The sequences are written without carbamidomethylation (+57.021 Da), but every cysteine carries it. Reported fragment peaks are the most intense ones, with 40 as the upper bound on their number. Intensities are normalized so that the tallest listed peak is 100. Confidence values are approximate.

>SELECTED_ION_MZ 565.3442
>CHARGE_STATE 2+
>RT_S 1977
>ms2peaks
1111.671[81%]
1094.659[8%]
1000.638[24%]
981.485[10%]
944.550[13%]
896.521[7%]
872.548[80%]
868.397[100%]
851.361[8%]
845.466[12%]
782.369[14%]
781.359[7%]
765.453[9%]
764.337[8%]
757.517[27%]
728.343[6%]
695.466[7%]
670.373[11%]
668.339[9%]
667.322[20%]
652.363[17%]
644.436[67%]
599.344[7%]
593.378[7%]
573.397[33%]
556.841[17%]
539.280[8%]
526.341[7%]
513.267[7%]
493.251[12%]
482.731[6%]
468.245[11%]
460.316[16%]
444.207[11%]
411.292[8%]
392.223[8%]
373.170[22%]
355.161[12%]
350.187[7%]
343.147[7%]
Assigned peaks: 355.16 = b3-H2O | 373.17 = b3 | 460.32 = y4 | 468.25 = b4-H2O | 539.28 = b5-H2O | 556.84 = prec-NH3++ | 573.40 = y5 | 644.44 = y6 | 652.36 = b6-H2O | 670.37 = b6 | 757.52 = y7 | 765.45 = b7-H2O | 872.55 = y8 | 1000.64 = y9
Interpretation: EKDIALLLSK
Conf.: almost certain, 99%
Calculated mass: 1128.6754 Da
Precursor error: -1.4 ppm
Share of listed intensity explained: 47%
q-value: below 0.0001
Precursor neutral mass: 1128.674 Da
Order taken from the database: L7-K10

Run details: Organism: Flavobacterium johnsoniae. Proteins were cut into peptides with trypsin. Recorded on timsTOF Pro.